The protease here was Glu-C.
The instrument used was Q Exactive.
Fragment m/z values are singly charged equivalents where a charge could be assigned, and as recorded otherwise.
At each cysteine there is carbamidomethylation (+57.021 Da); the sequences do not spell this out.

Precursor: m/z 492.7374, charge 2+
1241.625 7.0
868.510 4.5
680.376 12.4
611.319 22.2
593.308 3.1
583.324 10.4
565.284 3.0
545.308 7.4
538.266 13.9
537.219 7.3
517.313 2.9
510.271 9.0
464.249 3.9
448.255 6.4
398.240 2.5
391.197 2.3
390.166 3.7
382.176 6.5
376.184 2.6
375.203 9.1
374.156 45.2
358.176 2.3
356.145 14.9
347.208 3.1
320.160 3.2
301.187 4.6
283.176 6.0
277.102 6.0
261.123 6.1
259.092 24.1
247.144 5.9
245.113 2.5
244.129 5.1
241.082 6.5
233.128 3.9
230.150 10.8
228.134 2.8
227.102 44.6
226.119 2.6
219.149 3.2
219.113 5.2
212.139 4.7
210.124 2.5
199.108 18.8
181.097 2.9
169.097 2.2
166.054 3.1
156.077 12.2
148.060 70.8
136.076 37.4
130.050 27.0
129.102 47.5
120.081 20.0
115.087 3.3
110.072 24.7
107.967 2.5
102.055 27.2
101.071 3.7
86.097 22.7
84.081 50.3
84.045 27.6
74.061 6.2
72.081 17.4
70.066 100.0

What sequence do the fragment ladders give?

The 2+ precursor at m/z 492.7374 corresponds to a neutral mass of 983.460 Da.

y fragments, read from the C-terminus, starting with one water and one proton (19.018):
y1 148.060: +129.042 = E
y2 277.102: +129.042 = E
y3 374.156: +97.054 = P
y4 537.219: +163.063 = Y
The last y ion falls 447.25 short of MH+, which corresponds to residues not identified by this step

From the N-terminus, the b series, with one proton (1.007) as its origin:
b2 230.150: +229.143 = maybe K + T; order not shown
b3 301.187: +71.037 = A
b4 448.255: +147.068 = F
b5 611.319: +163.064 = Y
Step from the last b ion to MH+ less water: 355.14 = residues not identified by this step

These singly charged ions give only part of the sequence: [229.143]AFYPEE.

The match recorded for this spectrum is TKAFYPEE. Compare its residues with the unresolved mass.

TK weighs 229.143, for the gap of 229.143.
The peptide's calculated mass is 983.460 Da.

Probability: 99%
Fragment assignments:
148.060,y1 +E
277.102,y2 +E
374.156,y3 +P
537.219,y4 +Y
230.150,b2 +TK
301.187,b3 +A
448.255,b4 +F
611.319,b5 +Y
130.050,y1-H2O
259.092,y2-H2O
356.145,y3-H2O
212.139,b2-H2O
283.176,b3-H2O
593.308,b5-H2O
74.061,a1
583.324,a5
199.108,int PE-CO
219.113,int AF
227.102,int PE
233.128,int YP-CO
261.123,int YP
347.208,int KAF
382.176,int AFY
390.166,int YPE
510.271,int KAFY
70.066,P immonium
84.045,E-H2O immonium
84.081,K-NH3 immonium
102.055,E immonium
120.081,F immonium
136.076,Y immonium